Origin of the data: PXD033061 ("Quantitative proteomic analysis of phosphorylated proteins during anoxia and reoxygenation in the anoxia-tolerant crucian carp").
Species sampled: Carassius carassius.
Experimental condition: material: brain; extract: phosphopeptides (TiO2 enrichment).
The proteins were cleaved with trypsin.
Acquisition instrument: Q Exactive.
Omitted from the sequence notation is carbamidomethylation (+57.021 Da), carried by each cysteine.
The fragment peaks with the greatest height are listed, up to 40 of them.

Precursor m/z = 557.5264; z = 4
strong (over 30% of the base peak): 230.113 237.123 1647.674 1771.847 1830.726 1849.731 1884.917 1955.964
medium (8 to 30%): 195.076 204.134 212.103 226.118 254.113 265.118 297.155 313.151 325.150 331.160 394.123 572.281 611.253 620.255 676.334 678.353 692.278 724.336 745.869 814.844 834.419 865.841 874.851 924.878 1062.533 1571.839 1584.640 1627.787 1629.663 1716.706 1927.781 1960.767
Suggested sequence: EAAALGSHGNSAVEVDKETVDK
Assignment confidence: high, 90%
Also possible: none close
Molecular formula: C92H151N27O37
Calculated mass: 2226.0764 Da
Error: +0.0 ppm
Intensity explained: 35%
Backbone bonds with an ion: 9 of 21
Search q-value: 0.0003
Neutral mass: 2226.076 Da
What each peak is: 834.419 (y7) | 1062.533 (y9) | 745.869 (y14^2) | 1627.787 (y15) | 572.281 (y16^3) | 1771.847 (y17) | 1884.917 (y18) | 1955.964 (y19) | 676.334 (y20^3) | 254.113 (b3-H2O) | 325.150 (b4-H2O)